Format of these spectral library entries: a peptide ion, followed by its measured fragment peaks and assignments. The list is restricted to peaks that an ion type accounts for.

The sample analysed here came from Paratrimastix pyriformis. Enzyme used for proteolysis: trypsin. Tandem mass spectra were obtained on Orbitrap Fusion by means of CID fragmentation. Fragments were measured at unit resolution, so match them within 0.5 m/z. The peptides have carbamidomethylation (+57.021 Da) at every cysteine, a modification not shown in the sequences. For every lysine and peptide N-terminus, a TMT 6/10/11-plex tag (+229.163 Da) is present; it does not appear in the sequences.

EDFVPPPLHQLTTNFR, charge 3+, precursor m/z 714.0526
* 376.3 -> 28 (y_6++)
* 474.3 -> 38 (b_2)
* 475.3 -> 12 (b_2 isotope)
* 508.7 -> 45 (y_8++)
* 621.3 -> 87 (b_3)
* 622.4 -> 31 (b_3 isotope)
* 631.8 -> 29 (b_9++)
* 638.3 -> 33 (y_5)
* 662.6 -> 100 (y_11++)
* 692.3 -> 22 (a_4)
* 695.6 -> 71 (b_10++)
* 720.4 -> 80 (b_4)
* 721.4 -> 35 (b_4 isotope)
* 751.4 -> 49 (y_6)
* 833.9 -> 11 (y_14++)
* 879.5 -> 52 (y_7)
* 880.6 -> 32 (y_7 isotope)
* 1016.5 -> 31 (y_8)
* 1017.5 -> 20 (y_8 isotope)
* 1124.7 -> 19 (b_8)
* 1125.7 -> 14 (b_8 isotope)
Assignment confidence: secure

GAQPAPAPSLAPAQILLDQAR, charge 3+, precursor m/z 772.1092
* 292.4 -> 8 (b_4++)
* 374.2 -> 9 (y_3)
* 411.9 -> 13 (b_7++)
* 486.3 -> 23 (b_3)
* 489.2 -> 49 (y_4)
* 490.3 -> 15 (y_4 isotope)
* 551.5 -> 82 (b_10-H2O++)
* 560.6 -> 33 (b_10++)
* 563.0 -> 80 (y_10++)
* 587.0 -> 10 (b_11-H2O++)
* 596.1 -> 100 (b_11++)
* 598.8 -> 16 (y_11++)
* 602.3 -> 29 (y_5)
* 603.3 -> 9 (y_5 isotope)
* 654.4 -> 76 (b_5)
* 655.4 -> 26 (b_5 isotope)
* 715.4 -> 28 (y_6)
* 716.4 -> 12 (y_6 isotope)
* 747.2 -> 76 (y_14++)
* 800.8 -> 80 (b_15++)
* 822.5 -> 88 (b_7)
* 823.5 -> 33 (b_7 isotope)
* 828.3 -> 8 (y_7)
* 831.3 -> 58 (y_16++)
* 857.4 -> 55 (b_16++)
* 914.0 -> 57 (b_17++)
* 956.5 -> 9 (y_8)
* 1119.7 -> 15 (b_10)
* 1120.8 -> 8 (b_10 isotope)
* 1124.7 -> 91 (y_10)
* 1125.9 -> 81 (y_10 isotope)
* 1190.8 -> 43 (b_11)
* 1191.7 -> 31 (b_11 isotope)
* 1195.8 -> 19 (y_11)
* 1196.8 -> 15 (y_11 isotope)
Assignment confidence: secure

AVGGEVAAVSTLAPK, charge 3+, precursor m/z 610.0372
* 376.4 -> 4 (y_1)
* 442.8 -> 4 (b_8++)
* 473.3 -> 54 (y_2)
* 474.2 -> 16 (y_2 isotope)
* 492.4 -> 11 (b_9++)
* 526.9 -> 2 (b_10-H2O++)
* 536.0 -> 2 (b_10++)
* 543.7 -> 3 (y_9++)
* 544.3 -> 30 (y_3)
* 545.3 -> 9 (y_3 isotope)
* 577.5 -> 18 (b_11-H2O++)
* 586.4 -> 3 (b_11++)
* 634.1 -> 65 (b_12-H2O++)
* 643.1 -> 26 (b_12++)
* 657.4 -> 5 (y_4)
* 658.4 -> 1 (y_4 isotope)
* 678.7 -> 100 (b_13++)
* 727.1 -> 2 (b_14++)
* 983.6 -> 1 (b_9)
Assignment confidence: secure

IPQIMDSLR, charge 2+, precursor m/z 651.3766
* 315.3 -> 17 (a_1)
* 343.3 -> 31 (b_1)
* 375.3 -> 24 (y_3)
* 376.1 -> 1 (y_3 isotope)
* 480.2 -> 3 (y_8++)
* 568.3 -> 3 (b_3)
* 621.3 -> 2 (y_5)
* 642.5 -> 6 (precursor-H2O++)
* 681.5 -> 3 (b_4)
* 812.5 -> 3 (b_5)
* 927.6 -> 28 (b_6)
* 959.7 -> 100 (y_8)
* 996.6 -> 1 (b_7-H2O)
* 1014.6 -> 3 (b_7)
* 1127.6 -> 3 (b_8)
Assignment confidence: secure

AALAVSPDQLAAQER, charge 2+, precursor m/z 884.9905
* 273.2 -> 5 (a_1)
* 301.3 -> 20 (b_1)
* 344.3 -> 7 (a_2)
* 372.3 -> 37 (b_2)
* 485.3 -> 53 (b_3)
* 528.4 -> 4 (a_4)
* 556.4 -> 80 (b_4)
* 557.2 -> 8 (b_4 isotope)
* 574.3 -> 7 (y_5)
* 655.4 -> 76 (b_5)
* 656.5 -> 3 (b_5 isotope)
* 742.5 -> 57 (b_6)
* 743.4 -> 4 (b_6 isotope)
* 797.4 -> 6 (y_7-H2O)
* 815.5 -> 100 (y_7)
* 876.2 -> 20 (precursor-H2O++)
* 930.5 -> 4 (y_8)
* 954.6 -> 59 (b_8)
* 1027.5 -> 60 (y_9)
* 1028.4 -> 6 (y_9 isotope)
* 1082.6 -> 4 (b_9)
* 1096.7 -> 3 (y_10-H2O)
* 1097.6 -> 3 (y_10-NH3)
* 1114.6 -> 93 (y_10)
* 1115.6 -> 13 (y_10 isotope)
* 1213.8 -> 62 (y_11)
* 1214.9 -> 4 (y_11 isotope)
* 1266.9 -> 15 (b_11)
* 1284.7 -> 58 (y_12)
* 1285.6 -> 7 (y_12 isotope)
* 1337.8 -> 8 (b_12)
* 1397.9 -> 24 (y_13)
* 1468.9 -> 23 (y_14)
* 1469.8 -> 6 (y_14 isotope)
* 1595.0 -> 8 (b_14)
Assignment confidence: secure